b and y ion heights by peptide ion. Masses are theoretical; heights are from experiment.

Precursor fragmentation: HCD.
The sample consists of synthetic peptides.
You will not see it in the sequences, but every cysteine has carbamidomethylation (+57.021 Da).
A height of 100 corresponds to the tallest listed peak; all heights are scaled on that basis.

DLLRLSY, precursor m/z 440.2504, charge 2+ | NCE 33
  182.081|26 = y1
  229.118|11 = b2
  269.113|8 = y2
  342.202|2 = b3
  498.303|14 = b4
  538.298|23 = y4
  611.388|8 = b5
  651.382|100 = y5
  698.420|10 = b6
  764.466|2 = y6

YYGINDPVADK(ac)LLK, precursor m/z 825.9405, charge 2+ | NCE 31
  147.113|5 = y1
  260.197|5 = y2
  327.134|31 = b2
  373.281|3 = y3
  384.155|63 = b3
  463.289|11 = y8^2+
  497.239|4 = b4
  543.386|16 = y4
  611.282|1 = b5
  658.413|11 = y5
  726.309|4 = b6
  729.451|20 = y6
  744.409|2 = y13^2+
  828.519|7 = y7
  925.572|100 = y8
  1040.599|22 = y9
  1154.642|50 = y10
  1267.726|5 = y11
  1324.747|29 = y12

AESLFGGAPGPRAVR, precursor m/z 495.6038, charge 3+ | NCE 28
  175.119|3 = y1
  201.087|17 = b2
  288.119|10 = b3
  376.730|3 = y7^2+
  401.203|2 = b4
  440.759|7 = y9^2+
  469.270|62 = y10^2+
  542.804|100 = y11^2+
  599.346|17 = y12^2+
  606.312|1 = b13^2+
  642.862|67 = y13^2+
  707.383|1 = y14^2+

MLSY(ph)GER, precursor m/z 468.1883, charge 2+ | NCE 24
  175.119|2 = y1
  245.132|18 = b2
  332.164|2 = b3
  346.126|4 = y5^2+
  361.183|4 = y3
  402.668|12 = y6^2+
  604.213|7 = y4
  691.245|100 = y5
  804.329|25 = y6

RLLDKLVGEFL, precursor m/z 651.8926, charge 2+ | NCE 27
  279.170|64 = y2
  498.303|27 = b4
  512.811|64 = b9^2+
  564.303|9 = y5
  586.345|100 = b10^2+
  626.398|18 = b5
  739.482|27 = b6
  805.482|9 = y7
  838.551|45 = b7
  1024.615|27 = b9